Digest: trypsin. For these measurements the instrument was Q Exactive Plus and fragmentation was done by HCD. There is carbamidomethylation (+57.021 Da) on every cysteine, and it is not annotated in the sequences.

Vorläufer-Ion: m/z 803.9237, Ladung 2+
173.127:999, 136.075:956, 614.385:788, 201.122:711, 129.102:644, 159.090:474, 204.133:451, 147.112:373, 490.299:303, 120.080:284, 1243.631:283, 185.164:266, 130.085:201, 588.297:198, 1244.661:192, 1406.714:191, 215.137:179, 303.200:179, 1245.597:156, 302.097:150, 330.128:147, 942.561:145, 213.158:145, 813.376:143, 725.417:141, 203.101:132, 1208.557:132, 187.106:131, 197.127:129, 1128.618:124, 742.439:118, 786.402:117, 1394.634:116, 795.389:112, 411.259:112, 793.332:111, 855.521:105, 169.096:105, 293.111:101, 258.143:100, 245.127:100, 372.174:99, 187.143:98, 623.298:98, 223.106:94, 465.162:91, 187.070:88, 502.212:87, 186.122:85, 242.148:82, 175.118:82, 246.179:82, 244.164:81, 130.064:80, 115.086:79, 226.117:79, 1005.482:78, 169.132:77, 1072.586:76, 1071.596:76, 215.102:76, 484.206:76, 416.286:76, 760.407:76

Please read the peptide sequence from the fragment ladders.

Since the precursor at m/z 803.9237 has charge 2+, its neutral mass is 1605.833 Da.

The y series goes from the C-terminus, and its starting value is water plus a proton (19.018):
y1 147.112: +128.094 = K
y2 204.133: +57.021 = G
y3 303.200: +99.067 = V
y4 416.286: +113.086 = L/I
y6 614.385: +198.099 = tentatively P + T, order unknown
y7 742.439: +128.054 = Q
y8 855.521: +113.082 = L/I
y9 942.561: +87.040 = S
y10 1071.596: +129.035 = E
y11 1128.618: +57.022 = G
y12 1243.631: +115.013 = D
How far from the last y ion to MH+? 363.21 = unidentified residues

The steps fix <363.21>DGESLQ<198.099>LVGK, where a mass stands for residues that they leave open. I and L are not distinguished.

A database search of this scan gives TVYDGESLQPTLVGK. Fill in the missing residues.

363.21: TVY, 363.179 by calculation
198.099: PT, 198.100 by calculation
The whole peptide comes to 1605.825 Da, against 1605.833 measured.

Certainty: very strong
What each peak is: 173.127: a(2)+, 136.075: Y immonium, 614.385: y(6)+, 201.122: b(2)+, 129.102: y(1)-H2O+, 204.133: y(2)+, 147.112: y(1)+, 1243.631: y(12)+, 185.164: int LV-CO, 130.085: y(1)-NH3+, 1406.714: y(13)+, 215.137: int TL, 303.200: y(3)+, 302.097: int DGE, 942.561: y(9)+, 213.158: int LV, 725.417: y(7)-NH3+, 187.106: y(2)-NH3+, 197.127: int TL-H2O, 1128.618: y(11)+, 742.439: y(7)+, 411.259: int PTLV, 855.521: y(8)+, 187.143: int TL-CO, 465.162: int YDGE, 187.070: int GE, 186.122: y(2)-H2O+, 242.148: int LQ, 226.117: int QP, 1071.596: y(10)+, 416.286: y(4)+